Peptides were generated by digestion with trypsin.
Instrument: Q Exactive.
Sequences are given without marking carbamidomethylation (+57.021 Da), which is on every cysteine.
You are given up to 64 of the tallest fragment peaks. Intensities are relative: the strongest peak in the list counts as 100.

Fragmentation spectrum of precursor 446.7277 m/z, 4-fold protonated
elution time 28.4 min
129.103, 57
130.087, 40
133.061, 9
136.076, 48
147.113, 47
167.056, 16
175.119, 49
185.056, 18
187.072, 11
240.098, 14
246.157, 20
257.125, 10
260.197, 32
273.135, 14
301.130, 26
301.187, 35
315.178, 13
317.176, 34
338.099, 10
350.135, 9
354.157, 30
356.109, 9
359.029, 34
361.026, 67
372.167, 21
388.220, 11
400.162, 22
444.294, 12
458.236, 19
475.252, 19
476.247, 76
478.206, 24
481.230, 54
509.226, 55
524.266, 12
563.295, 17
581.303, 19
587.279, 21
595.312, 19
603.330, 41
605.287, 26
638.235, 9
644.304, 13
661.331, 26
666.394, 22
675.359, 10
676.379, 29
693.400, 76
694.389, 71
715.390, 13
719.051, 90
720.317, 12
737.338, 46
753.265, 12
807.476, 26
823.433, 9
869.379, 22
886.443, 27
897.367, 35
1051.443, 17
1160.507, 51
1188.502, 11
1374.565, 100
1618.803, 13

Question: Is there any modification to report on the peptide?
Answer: Nope.

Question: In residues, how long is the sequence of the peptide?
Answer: 15 residues in total.

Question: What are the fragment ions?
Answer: 175.119 [y1], 246.157 [y2], 476.247 [y4], 605.287 [y5], 720.317 [y6], 581.303 [b5], 694.389 [b6], 807.476 [b7], 458.236 [y4-H2O], 587.279 [y5-H2O], 644.304 [y11-NH3++], 563.295 [b5-H2O], 676.379 [b6-H2O], 666.394 [a6]

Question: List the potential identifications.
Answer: KHDVTIIEQDEETAR
Match confidence: very high, 99%
Other candidates: none
Probably co-isolated: HYAHIDCPGHADYVK (4+), giving 147.113 [y1], 301.130 [b2], 372.167 [b3], 509.226 [b4], 595.312 [y5], 737.338 [b6], 886.443 [y8], 897.367 [b7], 1051.443 [b9], 1188.502 [b10], 1374.565 [b12]